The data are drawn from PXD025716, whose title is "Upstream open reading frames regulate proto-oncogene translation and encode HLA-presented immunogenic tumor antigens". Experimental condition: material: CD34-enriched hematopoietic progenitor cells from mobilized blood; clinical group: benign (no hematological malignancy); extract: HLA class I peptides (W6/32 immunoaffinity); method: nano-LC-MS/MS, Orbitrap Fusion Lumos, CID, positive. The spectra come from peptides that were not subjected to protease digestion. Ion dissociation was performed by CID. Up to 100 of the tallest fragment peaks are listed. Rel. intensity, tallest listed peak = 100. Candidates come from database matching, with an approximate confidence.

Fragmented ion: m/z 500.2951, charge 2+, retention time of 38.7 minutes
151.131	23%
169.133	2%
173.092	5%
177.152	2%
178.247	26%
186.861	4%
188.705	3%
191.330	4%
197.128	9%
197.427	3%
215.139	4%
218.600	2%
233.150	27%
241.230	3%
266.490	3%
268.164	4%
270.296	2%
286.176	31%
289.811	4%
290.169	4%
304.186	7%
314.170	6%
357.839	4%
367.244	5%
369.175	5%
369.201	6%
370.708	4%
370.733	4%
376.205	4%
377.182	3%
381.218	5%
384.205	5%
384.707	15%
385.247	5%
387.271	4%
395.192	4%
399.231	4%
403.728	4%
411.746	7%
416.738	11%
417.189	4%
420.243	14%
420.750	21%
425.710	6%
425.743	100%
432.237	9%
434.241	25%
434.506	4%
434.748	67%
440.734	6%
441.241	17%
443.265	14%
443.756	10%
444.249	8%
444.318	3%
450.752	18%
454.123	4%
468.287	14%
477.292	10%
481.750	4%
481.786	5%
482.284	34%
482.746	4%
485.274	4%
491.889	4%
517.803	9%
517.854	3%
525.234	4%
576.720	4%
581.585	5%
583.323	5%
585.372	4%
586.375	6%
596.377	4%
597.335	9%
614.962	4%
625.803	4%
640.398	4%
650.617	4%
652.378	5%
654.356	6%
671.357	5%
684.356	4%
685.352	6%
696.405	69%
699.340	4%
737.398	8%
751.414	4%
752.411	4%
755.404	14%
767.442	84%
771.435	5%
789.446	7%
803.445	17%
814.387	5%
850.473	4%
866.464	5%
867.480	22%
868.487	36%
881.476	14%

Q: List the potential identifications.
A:
* LPRETVATL, confident

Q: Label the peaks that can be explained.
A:
173.092 internal AT
215.139 y2-H2O
233.150 y2
286.176 y3-H2O
290.169 b5-H2O++
304.186 y3
367.244 b3
385.247 y4-H2O
425.743 b8-H2O++
434.748 b8++
443.756 y8++
583.323 internal PRETV
597.335 b5
654.356 internal PRETVA
696.405 b6
767.442 b7
771.435 y7-H2O
789.446 y7
850.473 b8-H2O
868.487 b8

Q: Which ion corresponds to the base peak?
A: The m/z 425.743 peak is b8-H2O++, meaning the first 8 residues (LPRETVAT), charge 2+ after loss of water.

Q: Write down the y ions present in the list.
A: y2, y3, y7 and y8.

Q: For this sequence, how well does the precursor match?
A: m/z calculated: 500.2953. Resulting error: -0.4 ppm.